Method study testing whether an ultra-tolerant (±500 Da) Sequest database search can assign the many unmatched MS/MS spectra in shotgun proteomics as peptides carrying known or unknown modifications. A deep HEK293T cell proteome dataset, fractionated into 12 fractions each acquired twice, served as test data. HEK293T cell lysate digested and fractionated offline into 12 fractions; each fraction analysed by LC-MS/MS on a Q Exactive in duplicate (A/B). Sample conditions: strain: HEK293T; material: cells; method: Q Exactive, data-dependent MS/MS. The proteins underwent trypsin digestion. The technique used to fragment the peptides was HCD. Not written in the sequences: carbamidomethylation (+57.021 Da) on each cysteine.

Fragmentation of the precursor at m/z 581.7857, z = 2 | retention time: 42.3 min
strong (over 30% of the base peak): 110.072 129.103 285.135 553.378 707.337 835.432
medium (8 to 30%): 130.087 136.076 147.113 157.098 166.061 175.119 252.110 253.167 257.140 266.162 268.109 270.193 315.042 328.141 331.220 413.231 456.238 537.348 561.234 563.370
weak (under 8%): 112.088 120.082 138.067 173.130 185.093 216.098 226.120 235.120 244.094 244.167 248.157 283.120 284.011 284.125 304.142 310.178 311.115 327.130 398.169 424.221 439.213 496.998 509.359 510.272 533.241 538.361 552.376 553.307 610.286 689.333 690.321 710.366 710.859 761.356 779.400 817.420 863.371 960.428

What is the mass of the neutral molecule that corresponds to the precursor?
The value is 1161.557 Da, the product of (m/z − 1.00728) and 2.

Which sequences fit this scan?
(carb)-FHKPGENYK - 99%

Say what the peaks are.
y1 at 147.113, y2 at 310.178, y3 at 424.221, y5 at 610.286, y6 at 707.337, y7 at 835.432, b2 at 328.141, b3 at 456.238, y1-18 at 129.103, y1-17 at 130.087, y6-18 at 689.333, y7-18 at 817.420, b3-17 at 439.213, internal EN-28 at 216.098, internal EN at 244.094, internal HK at 266.162, internal PGE at 284.125, internal PGEN at 398.169, internal PGENY at 561.234, H immonium at 110.072, F immonium at 120.082, Y immonium at 136.076

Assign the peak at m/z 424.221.
The annotation at m/z 424.221 is y3, which stands for the last 3 residues (NYK), charge 1+.

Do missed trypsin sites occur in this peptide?
No, none.